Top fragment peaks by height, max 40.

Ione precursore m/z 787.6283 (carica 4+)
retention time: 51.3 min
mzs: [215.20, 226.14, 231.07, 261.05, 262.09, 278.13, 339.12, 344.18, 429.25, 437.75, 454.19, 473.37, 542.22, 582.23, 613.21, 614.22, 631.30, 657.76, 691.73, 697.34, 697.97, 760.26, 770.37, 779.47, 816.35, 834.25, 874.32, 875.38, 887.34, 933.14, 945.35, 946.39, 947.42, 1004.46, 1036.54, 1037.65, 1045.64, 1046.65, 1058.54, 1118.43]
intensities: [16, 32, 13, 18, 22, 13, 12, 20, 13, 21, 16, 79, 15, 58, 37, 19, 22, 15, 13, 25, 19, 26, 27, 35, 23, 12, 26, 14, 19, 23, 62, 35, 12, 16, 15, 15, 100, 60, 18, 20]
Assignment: HYQIAFNAIPQIDKFQDNGYTFEEMK
ID confidence: fairly confident
Molecular formula: C144H207N35O43S
Calculated mass: 3146.4808 Da
Precursor error: +1.1 ppm
Share of listed intensity explained: 57%
Bonds covered: 10 of 25
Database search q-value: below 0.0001
Species: Bacillus subtilis
Observed mass: 3146.484 Da
Residues the ladder does not order: H1-Q3, P10-Q11, I12-D17, N18-E24, M25-K26
Ions assigned: 278.13 y2; 1118.43 y9; 933.14 y15^2; 1045.64 y17^2; 697.34 y17^3; 215.20 b3^2; 542.22 b4; 613.21 b5; 760.26 b6; 874.32 b7; 437.75 b7^2; 945.35 b8; 473.37 b8^2; 1058.54 b9; 261.05 y2-NH3; 1036.54 y17-H2O^2; 1004.46 y8 or y25^3; 614.22 b5 isotope; 875.38 b7 isotope; 946.39 b8 isotope

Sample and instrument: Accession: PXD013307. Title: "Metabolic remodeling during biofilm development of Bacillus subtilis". The sample comes from Bacillus subtilis subsp. subtilis NCIB 3610 = ATCC 6051 = DSM 10. The sample: strain: NCIB 3610; material: pellicle biofilm cells; time: 28 h. enzyme=trypsin. Frag. method: HCD. Low-resolution MS/MS; allow 0.5 m/z on fragment masses.